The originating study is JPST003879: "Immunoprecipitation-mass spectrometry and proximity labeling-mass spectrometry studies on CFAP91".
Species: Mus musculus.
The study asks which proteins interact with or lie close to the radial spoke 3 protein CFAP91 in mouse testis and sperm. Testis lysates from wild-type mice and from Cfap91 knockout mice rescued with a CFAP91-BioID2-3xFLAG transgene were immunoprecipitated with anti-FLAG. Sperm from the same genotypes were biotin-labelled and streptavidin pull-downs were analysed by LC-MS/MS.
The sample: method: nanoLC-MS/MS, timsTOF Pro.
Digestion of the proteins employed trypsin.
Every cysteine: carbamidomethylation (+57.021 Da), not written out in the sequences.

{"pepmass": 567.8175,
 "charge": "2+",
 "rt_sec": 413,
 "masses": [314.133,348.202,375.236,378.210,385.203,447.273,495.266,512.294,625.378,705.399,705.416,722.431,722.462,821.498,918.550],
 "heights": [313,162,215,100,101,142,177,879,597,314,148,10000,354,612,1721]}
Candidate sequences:
1) TDPVPLHVTR - confident, 99%
Cleavages seen: 6 of 9
Protein: Cilia- and flagella-associated protein 91 (Cfap91, Q8BRC6)
Position in protein: 92-101
Measured neutral mass: 1133.620 Da
Order not shown by the fragments: T1-D2, V8-R10
Peaks accounted for: 375.24 (y3); 512.29 (y4); 625.38 (y5); 722.43 (y6); 821.50 (y7); 918.55 (y8); 314.13 (b3); 495.27 (y4-NH3); 705.40 (y6-NH3); 348.20 (internal PLH); 447.27 (internal VPLH)